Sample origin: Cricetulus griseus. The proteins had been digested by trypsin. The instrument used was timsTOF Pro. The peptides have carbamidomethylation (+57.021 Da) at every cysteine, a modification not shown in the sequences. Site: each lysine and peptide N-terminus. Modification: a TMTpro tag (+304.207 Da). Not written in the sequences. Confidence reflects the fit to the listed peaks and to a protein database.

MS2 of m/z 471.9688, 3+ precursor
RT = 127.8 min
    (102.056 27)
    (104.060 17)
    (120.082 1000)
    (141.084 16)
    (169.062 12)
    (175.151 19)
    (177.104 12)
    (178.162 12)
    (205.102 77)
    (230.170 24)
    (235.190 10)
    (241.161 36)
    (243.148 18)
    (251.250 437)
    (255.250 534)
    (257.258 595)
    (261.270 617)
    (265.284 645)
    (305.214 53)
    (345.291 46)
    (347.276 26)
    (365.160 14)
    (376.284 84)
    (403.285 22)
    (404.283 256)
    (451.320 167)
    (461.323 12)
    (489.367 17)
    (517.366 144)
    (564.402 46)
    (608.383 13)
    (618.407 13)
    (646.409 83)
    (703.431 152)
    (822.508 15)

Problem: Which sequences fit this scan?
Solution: VLEGFIK
Est. probability: 99%

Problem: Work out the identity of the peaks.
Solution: 451.32 is y1; 564.40 is y2; 404.28 is b1; 517.37 is b2; 646.41 is b3; 703.43 is b4; 376.28 is a1; 489.37 is a2; 102.06 is E immonium; 120.08 is F immonium; 305.21 is tag ion

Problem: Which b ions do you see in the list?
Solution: b1, b2, b3 and b4.

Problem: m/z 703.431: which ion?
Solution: m/z 703.431, ion b4, the first 4 residues (VLEG), charge 1+.

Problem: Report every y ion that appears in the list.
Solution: y1 and y2.

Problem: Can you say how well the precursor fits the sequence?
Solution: The calculated m/z equals 471.9702; accordingly, the error equals -3.0 ppm.